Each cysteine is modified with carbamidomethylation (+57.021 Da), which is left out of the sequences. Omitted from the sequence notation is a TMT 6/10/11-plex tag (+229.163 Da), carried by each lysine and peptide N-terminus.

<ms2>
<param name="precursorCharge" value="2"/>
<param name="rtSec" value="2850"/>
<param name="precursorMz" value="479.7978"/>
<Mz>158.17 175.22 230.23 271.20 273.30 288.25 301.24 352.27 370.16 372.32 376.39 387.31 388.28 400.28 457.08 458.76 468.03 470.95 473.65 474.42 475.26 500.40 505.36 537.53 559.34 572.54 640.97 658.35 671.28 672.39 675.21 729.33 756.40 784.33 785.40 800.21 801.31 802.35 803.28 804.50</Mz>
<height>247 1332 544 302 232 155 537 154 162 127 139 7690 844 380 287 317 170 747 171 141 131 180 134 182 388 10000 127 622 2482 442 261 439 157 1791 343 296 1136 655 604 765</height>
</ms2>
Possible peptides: {"AVGDVLR": "very strong, 99%"}
Precursor mass error: +0.0 ppm; Matched intensity: 79%; Bond coverage: 5 of 6; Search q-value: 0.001; Protein: Proto-oncogene Wnt-1 (WNT1, P04628); Residues: 241-247; Observed mass: 957.581 Da
Peaks accounted for: y1-NH3 = 158.17, y1 = 175.22, a1 = 273.30, y2 = 288.25, b1 = 301.24, y3 = 387.31, y3 13C = 388.28, b2 = 400.28, p-H2O++ = 470.95, y5 = 559.34, b4 = 572.54, y6 = 658.35, b5 = 671.28, b5 13C = 672.39, b6 = 784.33, b6 13C = 785.40

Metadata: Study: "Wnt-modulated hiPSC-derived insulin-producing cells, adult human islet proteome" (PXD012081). The sample analysed here came from Homo sapiens. Experimental condition: run type: fraction series; material: hiPSC-derived pancreatic endocrine cells and adult pancreatic islets (mixed in TMT pool); extract: basic pH reversed-phase peptide fraction. Digested with trypsin. Spectra from Orbitrap Fusion, fragmentation method CID. Fragment m/z values are accurate only to about 0.5.